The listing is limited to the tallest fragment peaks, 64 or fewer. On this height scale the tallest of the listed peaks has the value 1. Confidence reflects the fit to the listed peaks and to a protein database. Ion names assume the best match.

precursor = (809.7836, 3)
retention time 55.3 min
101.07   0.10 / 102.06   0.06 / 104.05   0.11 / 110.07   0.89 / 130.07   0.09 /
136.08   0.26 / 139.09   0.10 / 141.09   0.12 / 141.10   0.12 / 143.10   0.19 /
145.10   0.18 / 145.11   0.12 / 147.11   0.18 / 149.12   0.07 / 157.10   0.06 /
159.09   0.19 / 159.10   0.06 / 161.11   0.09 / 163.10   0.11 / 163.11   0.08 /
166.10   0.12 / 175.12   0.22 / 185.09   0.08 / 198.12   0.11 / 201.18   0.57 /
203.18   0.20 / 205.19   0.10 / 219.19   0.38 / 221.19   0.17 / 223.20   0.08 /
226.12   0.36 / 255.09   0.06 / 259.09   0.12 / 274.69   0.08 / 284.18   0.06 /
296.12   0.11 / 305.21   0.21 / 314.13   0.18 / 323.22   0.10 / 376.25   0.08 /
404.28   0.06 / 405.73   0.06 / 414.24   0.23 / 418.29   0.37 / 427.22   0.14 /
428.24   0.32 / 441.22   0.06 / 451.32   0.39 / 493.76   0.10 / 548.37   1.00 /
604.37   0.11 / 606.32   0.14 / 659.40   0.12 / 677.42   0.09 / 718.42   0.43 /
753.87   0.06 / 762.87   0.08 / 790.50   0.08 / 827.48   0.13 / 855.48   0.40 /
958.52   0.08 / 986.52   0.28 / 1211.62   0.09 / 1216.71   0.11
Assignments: 451.32 y1 +K[+304.2054], 548.37 y2 +P, 274.69 y2^2+, 677.42 y3 +E, 790.50 y4 +L, 1216.71 y8, 418.29 b1 +[+304.2054]-L, 604.37 b2 +W, 718.42 b3 +N, 855.48 b4 +H, 428.24 b4^2+, 986.52 b5 +M, 493.76 b5^2+, 1211.62 b7 +PQ, 606.32 b7^2+, 762.87 b10^2+ +PSE, 659.40 y3-18, 753.87 b10-18^2+, 827.48 a4, 958.52 a5, 157.10 int. PS-28, 185.09 int. PS, 198.12 int. PQ-28, 226.12 int. PQ, 296.12 int. PSE-18, 314.13 int. PSE, 427.22 int. PSEL, 101.07 imm Q, 102.06 imm E, 104.05 imm M, 110.07 imm H, 159.09 imm W, 305.21 tag ion
Proposed peptide: [+304.2054]-LWNHMPQPSELLEPK[+304.2054]
Certainty: secure
Monoisotopic mass: 2426.3242 Da | Matched intensity: 61% | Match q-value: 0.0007

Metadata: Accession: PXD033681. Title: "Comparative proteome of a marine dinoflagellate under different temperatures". Species: Prorocentrum donghaiense. Recorded for this sample: material: cells; medium: K medium in filtered seawater (30 psu); itraq mix: 19, 22, 25 and 28 °C, two biological replicates each. Digestion protease: trypsin. Spectra were acquired by HCD fragmentation; the instrument was Q Exactive.